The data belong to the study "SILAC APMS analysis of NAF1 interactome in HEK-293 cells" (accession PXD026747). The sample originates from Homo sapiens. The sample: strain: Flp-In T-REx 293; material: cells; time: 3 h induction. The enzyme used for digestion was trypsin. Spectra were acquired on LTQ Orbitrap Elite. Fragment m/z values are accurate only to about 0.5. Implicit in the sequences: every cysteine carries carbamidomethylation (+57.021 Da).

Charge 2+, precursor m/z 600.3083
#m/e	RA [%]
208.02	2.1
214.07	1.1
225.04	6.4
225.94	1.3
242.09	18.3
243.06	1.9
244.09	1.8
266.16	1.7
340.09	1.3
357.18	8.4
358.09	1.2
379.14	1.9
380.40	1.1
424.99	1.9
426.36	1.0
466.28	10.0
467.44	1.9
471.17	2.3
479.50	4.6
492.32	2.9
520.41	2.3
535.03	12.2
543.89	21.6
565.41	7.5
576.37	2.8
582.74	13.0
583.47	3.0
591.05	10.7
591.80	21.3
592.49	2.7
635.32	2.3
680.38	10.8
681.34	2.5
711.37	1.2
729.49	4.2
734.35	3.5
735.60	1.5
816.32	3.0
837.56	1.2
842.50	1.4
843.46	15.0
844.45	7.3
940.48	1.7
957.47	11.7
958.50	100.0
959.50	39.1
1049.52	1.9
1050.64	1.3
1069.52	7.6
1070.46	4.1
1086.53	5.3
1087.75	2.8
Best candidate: IQDYDVSLDK(+4), probability 99%
Modifications: a SILAC label on K10
Chemical formula: C52H78[2H]4N12O20
Intensity explained: 77%
Bonds covered: 8 of 9
Observed mass: 1198.602 Da
Interpreted peaks: 225.04 = b2-NH3; 242.09 = b2; 266.16 = y2; 357.18 = b3; 358.09 = b3 iso1; 466.28 = y4; 467.44 = y4 iso1; 492.32 = a4; 520.41 = b4; 535.03 = y9-H2O++; 543.89 = y9++; 565.41 = y5; 591.05 = precursor-H2O++; 635.32 = b5; 680.38 = y6; 681.34 = y6 iso1; 734.35 = b6; 843.46 = y7; 844.45 = y7 iso1; 958.50 = y8; 959.50 = y8 iso1; 1049.52 = b9; 1050.64 = b9 iso1; 1069.52 = y9-NH3; 1070.46 = y9-NH3 iso1; 1086.53 = y9